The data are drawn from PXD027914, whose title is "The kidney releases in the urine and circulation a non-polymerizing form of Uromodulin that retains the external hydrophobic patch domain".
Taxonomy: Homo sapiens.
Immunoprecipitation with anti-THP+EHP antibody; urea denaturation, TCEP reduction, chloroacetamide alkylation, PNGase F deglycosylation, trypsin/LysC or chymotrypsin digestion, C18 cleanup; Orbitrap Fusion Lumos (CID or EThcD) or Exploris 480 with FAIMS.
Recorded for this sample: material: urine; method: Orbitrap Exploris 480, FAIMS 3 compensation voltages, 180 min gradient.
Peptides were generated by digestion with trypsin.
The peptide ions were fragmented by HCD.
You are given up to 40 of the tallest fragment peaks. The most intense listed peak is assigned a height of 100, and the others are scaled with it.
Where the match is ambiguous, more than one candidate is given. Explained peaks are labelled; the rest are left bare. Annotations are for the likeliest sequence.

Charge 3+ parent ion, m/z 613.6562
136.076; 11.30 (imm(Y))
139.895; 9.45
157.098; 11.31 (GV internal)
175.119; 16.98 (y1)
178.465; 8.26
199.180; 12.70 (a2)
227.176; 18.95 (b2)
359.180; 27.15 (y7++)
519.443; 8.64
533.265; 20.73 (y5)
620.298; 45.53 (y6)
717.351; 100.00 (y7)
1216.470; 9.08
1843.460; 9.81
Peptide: LLIYYDDLLPSGVSDR, very likely, 90%
Mods: none | Chemical formula: C84H131N19O27 | Monoisotopic mass: 1837.9462 Da | Mass error: +0.3 ppm | Bond coverage: 5 of 15 | Protein: Immunoglobulin lambda variable 1-36 (IGLV1-36, A0A0B4J1U3) | Position in protein: 66-81 | Order not shown by the fragments: I3-L9, G12-D15